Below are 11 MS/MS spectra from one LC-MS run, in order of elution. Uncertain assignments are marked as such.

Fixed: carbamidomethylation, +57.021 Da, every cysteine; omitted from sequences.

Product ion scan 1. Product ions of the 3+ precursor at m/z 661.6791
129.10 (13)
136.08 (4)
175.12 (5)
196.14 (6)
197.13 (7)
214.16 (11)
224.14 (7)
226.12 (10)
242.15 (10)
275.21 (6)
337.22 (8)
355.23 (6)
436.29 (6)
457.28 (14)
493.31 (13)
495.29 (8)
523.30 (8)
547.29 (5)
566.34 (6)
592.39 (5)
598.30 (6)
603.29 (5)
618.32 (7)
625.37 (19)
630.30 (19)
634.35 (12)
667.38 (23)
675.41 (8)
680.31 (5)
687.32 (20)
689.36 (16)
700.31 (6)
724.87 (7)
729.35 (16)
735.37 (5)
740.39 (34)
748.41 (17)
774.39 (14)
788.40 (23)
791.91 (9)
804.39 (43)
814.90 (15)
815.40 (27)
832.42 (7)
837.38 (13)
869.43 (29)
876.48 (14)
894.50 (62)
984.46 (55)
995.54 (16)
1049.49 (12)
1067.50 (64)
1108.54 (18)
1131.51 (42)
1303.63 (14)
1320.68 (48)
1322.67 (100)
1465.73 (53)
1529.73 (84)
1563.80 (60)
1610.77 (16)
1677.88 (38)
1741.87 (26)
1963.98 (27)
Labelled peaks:
| m/z | ion |
|---|---|
| 275.21 | y2 +KK |
| 495.29 | y4 +GY |
| 566.34 | y5 +A |
| 667.38 | y6 +T |
| 869.43 | y8 +SD |
| 984.46 | y9 +D |
| 1131.51 | y10 +M(+15.99) |
| 630.30 | y11 2+ +K |
| 687.32 | y12 2+ +N |
| 1529.73 | y14 +GV |
| 814.90 | y15 2+ +V |
| 1741.87 | y16 +I |
| 242.15 | b2 +QL |
| 355.23 | b3 +I |
| 129.10 | y1-H2O |
| 1067.50 | y10-CH4SO |
| 598.30 | y11-CH4SO 2+ |
| 1465.73 | y14-CH4SO |
| 1610.77 | y15-H2O |
| 1677.88 | y16-CH4SO |
| 224.14 | b2-H2O |
| 337.22 | b3-H2O |
| 436.29 | b4-H2O |
| 493.31 | b5-H2O |
| 592.39 | b6-H2O |
| 214.16 | a2 |
| 136.08 | imm(Y) |
| 815.40 | y15 2+ isotope |
Peptide call: QLIVGVNKM(+15.99)DSDTAGYKK
Conf.: 99%
Elemental formula: C85H143N23O29S

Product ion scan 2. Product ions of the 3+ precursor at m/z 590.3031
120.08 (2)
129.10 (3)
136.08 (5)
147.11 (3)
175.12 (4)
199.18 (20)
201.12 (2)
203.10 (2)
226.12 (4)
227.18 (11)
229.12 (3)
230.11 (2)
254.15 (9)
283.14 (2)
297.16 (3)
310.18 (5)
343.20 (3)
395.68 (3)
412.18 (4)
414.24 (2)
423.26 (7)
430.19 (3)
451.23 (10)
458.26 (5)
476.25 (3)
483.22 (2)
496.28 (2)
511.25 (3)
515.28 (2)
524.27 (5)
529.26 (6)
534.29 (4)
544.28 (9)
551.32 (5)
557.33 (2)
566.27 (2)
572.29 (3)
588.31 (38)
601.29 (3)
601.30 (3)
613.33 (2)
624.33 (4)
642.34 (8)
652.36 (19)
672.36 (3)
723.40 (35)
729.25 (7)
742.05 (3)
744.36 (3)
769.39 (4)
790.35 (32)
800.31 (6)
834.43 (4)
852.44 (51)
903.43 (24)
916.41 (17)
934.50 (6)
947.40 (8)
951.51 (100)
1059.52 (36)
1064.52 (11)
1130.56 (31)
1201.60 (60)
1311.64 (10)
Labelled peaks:
| m/z | ion |
|---|---|
| 175.12 | y1 +R |
| 451.23 | y3 +FE |
| 226.12 | y3 2+ |
| 790.35 | y6 +HSD |
| 395.68 | y6 2+ |
| 903.43 | y7 +I |
| 1059.52 | y9 +GV |
| 1130.56 | y10 +A |
| 1201.60 | y11 +A |
| 601.30 | y11 2+ |
| 343.20 | b4 |
| 1311.64 | y12-H2O |
| 254.15 | b3-H2O |
| 297.16 | int(APQ) |
| 120.08 | imm(F) |
Peptide call: GTLAPQAAGVIHSDFER
Conf.: 99%
Elemental formula: C77H121N23O25; Species: Chlamydomonas reinhardtii

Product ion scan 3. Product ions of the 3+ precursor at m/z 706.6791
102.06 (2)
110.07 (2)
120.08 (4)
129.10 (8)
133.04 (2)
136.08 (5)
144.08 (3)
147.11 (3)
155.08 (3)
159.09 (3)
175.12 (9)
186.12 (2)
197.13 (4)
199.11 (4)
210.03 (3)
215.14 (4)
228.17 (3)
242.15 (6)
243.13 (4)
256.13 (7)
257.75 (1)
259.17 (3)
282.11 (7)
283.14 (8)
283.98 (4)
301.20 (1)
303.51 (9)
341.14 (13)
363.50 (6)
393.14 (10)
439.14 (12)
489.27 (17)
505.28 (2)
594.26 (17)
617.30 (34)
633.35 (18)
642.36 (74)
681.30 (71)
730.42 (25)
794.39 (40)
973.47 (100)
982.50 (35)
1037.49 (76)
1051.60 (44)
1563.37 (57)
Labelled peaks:
| m/z | ion |
|---|---|
| 175.12 | y1 +R |
| 594.26 | y5 |
| 681.30 | y6 +S |
| 794.39 | y7 +I |
| 1037.49 | y9 +NE |
| 228.17 | b2 +KV |
| 642.36 | b5 +WLD |
| 982.50 | b8 +PNE |
| 617.30 | y6-CH4SO |
| 973.47 | y9-CH4SO |
| 215.14 | int(EI-CO) |
| 243.13 | int(EI) |
| 341.14 | int(PNE) |
| 102.06 | imm(E) |
| 159.09 | imm(W) |
Peptide call: KVWLDPNEVNEISM(+15.99)ANSR
Conf.: 90%
Elemental formula: C90H144N26O31S; Species: Chlamydomonas reinhardtii

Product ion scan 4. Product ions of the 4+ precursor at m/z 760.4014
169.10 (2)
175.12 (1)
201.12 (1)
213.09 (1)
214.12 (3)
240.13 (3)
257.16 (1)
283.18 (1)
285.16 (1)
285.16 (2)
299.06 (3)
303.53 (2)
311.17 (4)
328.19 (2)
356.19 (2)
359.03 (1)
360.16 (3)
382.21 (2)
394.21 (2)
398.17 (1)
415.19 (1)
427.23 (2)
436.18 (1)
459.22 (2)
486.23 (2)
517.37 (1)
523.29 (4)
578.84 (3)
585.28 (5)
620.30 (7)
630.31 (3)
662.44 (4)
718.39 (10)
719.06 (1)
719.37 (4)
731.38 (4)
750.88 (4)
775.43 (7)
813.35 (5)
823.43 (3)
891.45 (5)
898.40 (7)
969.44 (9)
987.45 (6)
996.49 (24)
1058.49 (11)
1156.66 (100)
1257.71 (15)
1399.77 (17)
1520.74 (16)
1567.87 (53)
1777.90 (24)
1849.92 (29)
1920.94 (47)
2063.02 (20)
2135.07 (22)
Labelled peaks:
| m/z | ion |
|---|---|
| 1156.66 | y10 |
| 578.84 | y10 2+ |
| 1257.71 | y11 +T |
| 1399.77 | y13 +AA |
| 1567.87 | y15 +PA |
| 523.29 | y15 3+ |
| 201.12 | b2 +SL |
| 775.43 | y15-H2O 2+ |
| 214.12 | int(AAA) |
| 240.13 | int(AAP) |
| 285.16 | int(VAN) |
| 311.17 | int(AAAP) |
| 360.16 | int(PDF) |
Peptide call: SLPDFVANGGASAAAAAPAAATPVEIKEEGKK
Conf.: 60%
Other candidates: anything else - 40%

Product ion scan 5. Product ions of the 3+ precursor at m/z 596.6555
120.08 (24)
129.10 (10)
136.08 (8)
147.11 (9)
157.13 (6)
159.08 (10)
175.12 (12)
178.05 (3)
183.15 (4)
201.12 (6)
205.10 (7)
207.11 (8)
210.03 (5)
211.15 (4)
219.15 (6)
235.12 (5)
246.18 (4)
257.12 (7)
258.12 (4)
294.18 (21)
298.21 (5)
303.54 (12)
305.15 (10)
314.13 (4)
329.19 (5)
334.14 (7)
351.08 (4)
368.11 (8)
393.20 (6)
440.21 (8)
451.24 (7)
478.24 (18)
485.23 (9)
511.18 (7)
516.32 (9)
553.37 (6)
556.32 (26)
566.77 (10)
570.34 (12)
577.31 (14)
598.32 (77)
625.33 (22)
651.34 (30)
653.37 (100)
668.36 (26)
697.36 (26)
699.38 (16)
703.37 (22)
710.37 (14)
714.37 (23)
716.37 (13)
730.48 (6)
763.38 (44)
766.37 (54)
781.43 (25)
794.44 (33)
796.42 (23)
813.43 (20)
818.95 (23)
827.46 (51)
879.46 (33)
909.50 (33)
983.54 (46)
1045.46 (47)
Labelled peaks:
| m/z | ion |
|---|---|
| 147.11 | y1 +K |
| 246.18 | y2 +V |
| 651.34 | y6 |
| 766.37 | y7 +D |
| 879.46 | y8 +I |
| 716.37 | y13 2+ |
| 697.36 | b6 |
| 796.42 | b7 +V |
| 909.50 | b8 +L |
| 129.10 | y1-H2O |
| 577.31 | y5-NH3 |
| 763.38 | b14-NH3 2+ |
| 201.12 | a2 |
| 440.21 | int(PENV) |
| 136.08 | imm(Y) |
Peptide call: DLKPENVLIDGQGYVK
Conf.: 99%
Elemental formula: C80H130N20O26; Species: Chlamydomonas reinhardtii

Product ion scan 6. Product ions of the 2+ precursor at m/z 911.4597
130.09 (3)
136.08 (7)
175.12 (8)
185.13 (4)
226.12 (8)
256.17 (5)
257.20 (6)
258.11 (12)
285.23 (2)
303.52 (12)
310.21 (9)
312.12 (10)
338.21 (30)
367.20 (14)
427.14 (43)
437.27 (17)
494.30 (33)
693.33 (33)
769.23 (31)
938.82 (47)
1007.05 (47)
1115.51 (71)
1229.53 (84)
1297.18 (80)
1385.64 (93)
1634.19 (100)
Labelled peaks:
| m/z | ion |
|---|---|
| 367.20 | y3 +GYK |
| 1115.51 | y10 |
| 1229.53 | y11 +N |
| 1385.64 | y13 +GV |
| 693.33 | y13 2+ |
| 338.21 | b3 +(-17.03)-QLI |
| 437.27 | b4 +V |
| 494.30 | b5 +G |
| 130.09 | y1-NH3 |
| 310.21 | a3 |
| 256.17 | int(VGV) |
| 136.08 | imm(Y) |
Peptide call: (-17.03)-QLIVGVNKMDSDTAGYK
Conf.: 90%
Elemental formula: C79H128N20O27S

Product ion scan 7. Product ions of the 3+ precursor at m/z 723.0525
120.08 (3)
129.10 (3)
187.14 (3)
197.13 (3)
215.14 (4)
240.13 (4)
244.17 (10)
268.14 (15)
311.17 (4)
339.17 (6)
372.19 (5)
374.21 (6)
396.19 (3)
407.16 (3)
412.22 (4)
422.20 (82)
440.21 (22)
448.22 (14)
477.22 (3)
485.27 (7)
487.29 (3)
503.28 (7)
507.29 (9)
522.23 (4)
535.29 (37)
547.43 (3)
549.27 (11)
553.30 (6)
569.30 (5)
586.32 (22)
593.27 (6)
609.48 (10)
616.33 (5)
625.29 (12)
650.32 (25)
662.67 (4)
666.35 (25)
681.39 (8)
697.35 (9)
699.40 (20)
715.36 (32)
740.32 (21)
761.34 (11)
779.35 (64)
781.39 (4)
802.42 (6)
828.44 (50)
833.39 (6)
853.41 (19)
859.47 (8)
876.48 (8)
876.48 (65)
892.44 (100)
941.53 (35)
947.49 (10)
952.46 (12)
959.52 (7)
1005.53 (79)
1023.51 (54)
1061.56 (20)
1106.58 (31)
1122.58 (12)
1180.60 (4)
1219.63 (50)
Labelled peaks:
| m/z | ion |
|---|---|
| 503.28 | y4 |
| 666.35 | y5 +Y |
| 876.48 | y7 +PI |
| 1061.56 | y9 +NA |
| 215.14 | b2 +LT |
| 586.32 | b5 +NEK |
| 699.40 | b6 +I |
| 959.52 | b8 +PY |
| 1106.58 | b9 +F |
| 129.10 | y1-H2O |
| 372.19 | y3-H2O |
| 485.27 | y4-H2O |
| 197.13 | b2-H2O |
| 311.17 | b3-H2O |
| 440.21 | b4-H2O |
| 681.39 | b6-H2O |
| 187.14 | a2 |
| 374.21 | int(IPY) |
| 487.29 | int(PIYL) |
| 522.23 | int(PYFN) |
| 593.27 | int(PYFNA) |
| 616.33 | int(PIYLE) |
| 120.08 | imm(F) |
Peptide call: LTNEKIPYFNAPIYLENK
Conf.: 90%
Elemental formula: C102H155N23O29; Species: Chlamydomonas reinhardtii

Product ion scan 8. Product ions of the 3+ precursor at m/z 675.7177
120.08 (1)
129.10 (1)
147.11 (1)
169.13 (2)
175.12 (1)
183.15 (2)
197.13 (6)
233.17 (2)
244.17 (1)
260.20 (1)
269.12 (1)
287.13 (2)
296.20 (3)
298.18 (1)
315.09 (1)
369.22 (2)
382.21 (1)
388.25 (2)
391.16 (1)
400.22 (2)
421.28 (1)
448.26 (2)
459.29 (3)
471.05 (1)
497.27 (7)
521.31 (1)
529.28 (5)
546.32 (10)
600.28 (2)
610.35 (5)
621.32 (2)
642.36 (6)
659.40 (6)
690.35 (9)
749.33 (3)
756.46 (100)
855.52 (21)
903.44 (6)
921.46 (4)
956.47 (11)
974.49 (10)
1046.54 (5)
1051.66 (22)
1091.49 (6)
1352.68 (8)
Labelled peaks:
| m/z | ion |
|---|---|
| 147.11 | y1 +K |
| 260.20 | y2 +L |
| 388.25 | y3 +Q |
| 459.29 | y4 +A |
| 546.32 | y5 +S |
| 659.40 | y6 +I |
| 756.46 | y7 +P |
| 855.52 | y8 +V |
| 1051.66 | y10 +PV |
| 974.49 | b10 |
| 129.10 | y1-H2O |
| 529.28 | b5-H2O |
| 642.36 | b6-H2O |
| 956.47 | b10-H2O |
| 233.17 | a2 |
| 169.13 | int(PV-CO) |
| 197.13 | int(PV) |
| 269.12 | int(QGT-H2O) |
| 287.13 | int(QGT) |
| 296.20 | int(PVV) |
| 298.18 | int(PIS) |
| 400.22 | int(IQGT) |
| 497.27 | int(PISAQ) |
| 610.35 | int(PISAQL) |
| 120.08 | imm(F) |
Peptide call: FIQGTIADGAPVVPISAQLK
Conf.: 90%
Elemental formula: C93H153N23O27; Species: Chlamydomonas reinhardtii

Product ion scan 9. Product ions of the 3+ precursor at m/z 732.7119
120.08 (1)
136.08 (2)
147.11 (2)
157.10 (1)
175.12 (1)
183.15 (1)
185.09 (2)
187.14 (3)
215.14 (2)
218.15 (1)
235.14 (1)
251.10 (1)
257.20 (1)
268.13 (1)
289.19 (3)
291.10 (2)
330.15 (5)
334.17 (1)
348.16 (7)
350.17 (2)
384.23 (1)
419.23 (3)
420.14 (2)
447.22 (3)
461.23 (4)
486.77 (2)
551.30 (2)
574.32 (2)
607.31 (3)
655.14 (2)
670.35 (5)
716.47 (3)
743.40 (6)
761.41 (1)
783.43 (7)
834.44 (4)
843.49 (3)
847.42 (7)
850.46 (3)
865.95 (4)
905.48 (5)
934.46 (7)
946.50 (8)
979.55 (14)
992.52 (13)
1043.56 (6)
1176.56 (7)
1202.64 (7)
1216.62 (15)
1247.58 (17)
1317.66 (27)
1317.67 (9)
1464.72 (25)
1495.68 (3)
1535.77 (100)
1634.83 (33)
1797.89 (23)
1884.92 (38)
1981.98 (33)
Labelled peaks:
| m/z | ion |
|---|---|
| 147.11 | y1 +K |
| 218.15 | y2 +A |
| 289.19 | y3 +A |
| 461.23 | y5 +GD |
| 574.32 | y6 +I |
| 843.49 | y8 +RL |
| 486.77 | y9 2+ +E |
| 551.30 | y10 2+ +E |
| 1216.62 | y11 +D |
| 1317.67 | y12 +T |
| 1464.72 | y13 +F |
| 1535.77 | y14 +A |
| 1634.83 | y15 +V |
| 1797.89 | y16 +Y |
| 1884.92 | y17 +S |
| 1981.98 | y18 +P |
| 215.14 | b2 +IT |
| 934.46 | y17-NH3 2+ |
| 187.14 | a2 |
| 157.10 | int(PS-CO) |
| 185.09 | int(PS) |
| 251.10 | int(SY) |
| 330.15 | int(PSY-H2O) |
| 334.17 | int(YVA) |
| 348.16 | int(PSY) |
| 350.17 | int(SYV) |
| 419.23 | int(VAFT) |
| 447.22 | int(PSYV) |
| 120.08 | imm(F) |
| 136.08 | imm(Y) |
Peptide call: ITPSYVAFTDEERLIGDAAK
Conf.: 99%
Elemental formula: C98H154N24O33

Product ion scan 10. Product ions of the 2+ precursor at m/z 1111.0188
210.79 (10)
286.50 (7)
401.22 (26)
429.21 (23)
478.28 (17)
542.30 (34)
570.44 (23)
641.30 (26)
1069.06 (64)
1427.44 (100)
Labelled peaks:
| m/z | ion |
|---|---|
| 641.30 | y5 |
| 429.21 | b4 |
| 542.30 | b5 +I |
| 401.22 | a4 |
Peptide call: (-17.03)-QFGIIVM(+15.99)TTSAGIM(+15.99)DHEEAR
Conf.: 60%
Other candidates: anything else - 40%

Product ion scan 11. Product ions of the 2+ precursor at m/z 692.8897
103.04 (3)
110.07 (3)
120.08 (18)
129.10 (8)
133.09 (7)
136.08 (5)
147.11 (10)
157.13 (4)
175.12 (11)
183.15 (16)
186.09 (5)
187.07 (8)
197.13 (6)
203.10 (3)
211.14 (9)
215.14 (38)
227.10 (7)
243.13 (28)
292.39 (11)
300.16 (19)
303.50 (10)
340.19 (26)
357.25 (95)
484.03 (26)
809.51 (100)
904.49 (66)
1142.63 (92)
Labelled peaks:
| m/z | ion |
|---|---|
| 147.11 | y1 +K |
| 357.25 | y3 +PI |
| 809.51 | y7 |
| 1142.63 | y10 +GEF |
| 243.13 | b2 +IE |
| 300.16 | b3 +G |
| 129.10 | y1-H2O |
| 215.14 | a2 |
| 183.15 | int(LP-CO) |
| 187.07 | int(EG) |
| 211.14 | int(LP) |
| 227.10 | int(PE) |
| 340.19 | int(PEL) |
| 120.08 | imm(F) |
Peptide call: IEGEFPELLPIK
Conf.: 90%
Elemental formula: C66H105N13O19; Species: Chlamydomonas reinhardtii

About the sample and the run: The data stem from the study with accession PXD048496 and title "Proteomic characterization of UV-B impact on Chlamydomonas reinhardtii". organism=Chlamydomonas reinhardtii. Recorded for this sample: material: cells, membrane-enriched pellet; treatment: control (UV-B blocked); time: 16 h; medium: High Salt Medium. Digested with trypsin. Spectra from Q Exactive HF.